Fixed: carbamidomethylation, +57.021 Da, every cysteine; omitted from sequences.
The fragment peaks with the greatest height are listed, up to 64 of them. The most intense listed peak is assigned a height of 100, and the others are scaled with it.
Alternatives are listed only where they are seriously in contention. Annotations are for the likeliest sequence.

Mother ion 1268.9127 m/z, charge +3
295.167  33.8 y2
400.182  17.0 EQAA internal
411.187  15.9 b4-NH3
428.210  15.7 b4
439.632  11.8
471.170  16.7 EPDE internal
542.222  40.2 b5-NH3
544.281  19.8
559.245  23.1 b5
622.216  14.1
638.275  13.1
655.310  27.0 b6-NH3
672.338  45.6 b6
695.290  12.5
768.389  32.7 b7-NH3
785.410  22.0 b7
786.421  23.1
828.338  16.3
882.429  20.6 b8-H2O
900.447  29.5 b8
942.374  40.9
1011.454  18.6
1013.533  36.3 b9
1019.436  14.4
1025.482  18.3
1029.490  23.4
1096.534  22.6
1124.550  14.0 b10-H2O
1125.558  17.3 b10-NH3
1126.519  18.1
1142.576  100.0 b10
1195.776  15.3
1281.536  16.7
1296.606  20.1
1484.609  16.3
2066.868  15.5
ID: QALDMILDLEPDEELEDNPNQSDLIEQAAEMLY (high, 90%)
Mods: none
Calculated mass: 3803.7281 Da
Error: -3.1 ppm
Explained intensity: 59%
Observed mass: 3803.716 Da
Stretches of unproven order: Q1-D4, P11-M31, L32-Y33

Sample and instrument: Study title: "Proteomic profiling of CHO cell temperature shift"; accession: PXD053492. This sample is of Cricetulus griseus origin. Conditions of this sample: strain: CHO-K1 (monoclonal antibody producing); material: cells; medium: SFM-II; treatment: 37 °C (no shift). The digestion used trypsin. Peptides were fragmented with HCD and the spectra were recorded on Orbitrap Eclipse.